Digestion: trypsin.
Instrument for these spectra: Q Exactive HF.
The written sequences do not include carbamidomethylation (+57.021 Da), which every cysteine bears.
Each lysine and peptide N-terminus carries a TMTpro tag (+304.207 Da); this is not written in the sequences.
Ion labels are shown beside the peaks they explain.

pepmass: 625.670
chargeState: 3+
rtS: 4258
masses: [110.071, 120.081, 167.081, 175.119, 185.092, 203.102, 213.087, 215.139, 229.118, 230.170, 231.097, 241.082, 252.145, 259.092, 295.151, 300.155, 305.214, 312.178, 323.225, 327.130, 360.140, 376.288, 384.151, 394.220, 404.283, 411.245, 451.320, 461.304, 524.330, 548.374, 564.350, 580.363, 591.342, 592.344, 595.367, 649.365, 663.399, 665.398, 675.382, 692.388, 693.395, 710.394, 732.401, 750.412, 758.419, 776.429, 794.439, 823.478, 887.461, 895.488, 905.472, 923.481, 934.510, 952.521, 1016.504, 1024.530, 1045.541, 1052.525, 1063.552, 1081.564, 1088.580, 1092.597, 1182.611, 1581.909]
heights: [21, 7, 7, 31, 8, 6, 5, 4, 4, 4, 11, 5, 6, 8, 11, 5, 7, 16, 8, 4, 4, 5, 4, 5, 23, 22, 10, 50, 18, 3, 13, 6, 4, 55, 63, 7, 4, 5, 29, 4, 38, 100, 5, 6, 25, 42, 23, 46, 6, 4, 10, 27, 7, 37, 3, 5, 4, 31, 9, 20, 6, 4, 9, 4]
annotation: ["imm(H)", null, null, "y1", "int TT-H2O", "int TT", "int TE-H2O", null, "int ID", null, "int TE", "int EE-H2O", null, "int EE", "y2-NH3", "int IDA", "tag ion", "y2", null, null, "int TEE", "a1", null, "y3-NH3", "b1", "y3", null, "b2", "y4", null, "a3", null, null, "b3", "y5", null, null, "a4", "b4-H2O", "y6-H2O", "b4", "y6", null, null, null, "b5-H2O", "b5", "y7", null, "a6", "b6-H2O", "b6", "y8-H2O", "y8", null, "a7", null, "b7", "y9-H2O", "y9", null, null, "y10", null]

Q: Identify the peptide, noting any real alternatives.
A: VGMTTEEIDALVHR
P(correct): 99%

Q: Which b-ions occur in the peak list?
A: b1, b2, b3, b4, b5, b6 and b7.